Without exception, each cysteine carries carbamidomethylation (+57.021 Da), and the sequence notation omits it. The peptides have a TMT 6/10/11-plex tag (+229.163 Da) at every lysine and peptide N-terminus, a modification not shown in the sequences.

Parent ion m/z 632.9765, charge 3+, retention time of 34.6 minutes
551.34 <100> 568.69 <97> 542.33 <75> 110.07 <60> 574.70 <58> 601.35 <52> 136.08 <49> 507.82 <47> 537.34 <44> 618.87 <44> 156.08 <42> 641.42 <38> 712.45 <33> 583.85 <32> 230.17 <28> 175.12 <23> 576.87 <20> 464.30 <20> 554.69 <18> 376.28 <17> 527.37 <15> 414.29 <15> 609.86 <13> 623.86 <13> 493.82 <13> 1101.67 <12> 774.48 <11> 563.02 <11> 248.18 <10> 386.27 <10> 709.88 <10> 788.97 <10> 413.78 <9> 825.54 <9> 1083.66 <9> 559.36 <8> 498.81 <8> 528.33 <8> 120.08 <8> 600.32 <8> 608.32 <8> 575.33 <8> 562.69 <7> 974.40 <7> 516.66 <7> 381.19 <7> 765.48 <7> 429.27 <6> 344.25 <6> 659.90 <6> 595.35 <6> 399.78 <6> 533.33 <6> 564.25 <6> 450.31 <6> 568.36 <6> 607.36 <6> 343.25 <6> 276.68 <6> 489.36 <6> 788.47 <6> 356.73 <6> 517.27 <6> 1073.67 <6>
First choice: LALNALSEGHNS[+79.9663]PQH, highly likely, 95%
Modifications: phosphorylation on S12
Monoisotopic mass: 1895.9094 Da
Error: -0.9 ppm
Explained intensity: 22%
Bonds covered: 8 of 14
Protein: TRIO and F-actin-binding protein b (triobpb, A0A2R9YJH0)
Residues: 518-532
Taxon: Danio rerio
Measured neutral mass: 1895.908 Da
Residues whose order the peaks leave open: S7-S12, P13-Q14
What each peak is: {"immonium H": 110.07, "y1": 156.08, "intact tag": 230.17, "b1": 343.25, "y3": 381.19, "b2": 414.29, "b3": 527.37, "y5-98": 564.25, "prec-98^3": 600.32, "b4": 641.42, "b12-98^2": 709.88, "b5": 712.45, "b6": 825.54, "y9-98": 974.40}

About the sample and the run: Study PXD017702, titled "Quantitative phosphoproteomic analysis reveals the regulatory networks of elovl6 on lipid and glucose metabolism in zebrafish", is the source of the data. The sample derives from Danio rerio. Conditions of this sample: material: liver; extract: IMAC phosphopeptide enrichment; tmt mix: wild type and elovl6 knockout livers. The proteins were cleaved with trypsin. Mass spectrometer: Q Exactive Plus. Fragmentation method: HCD.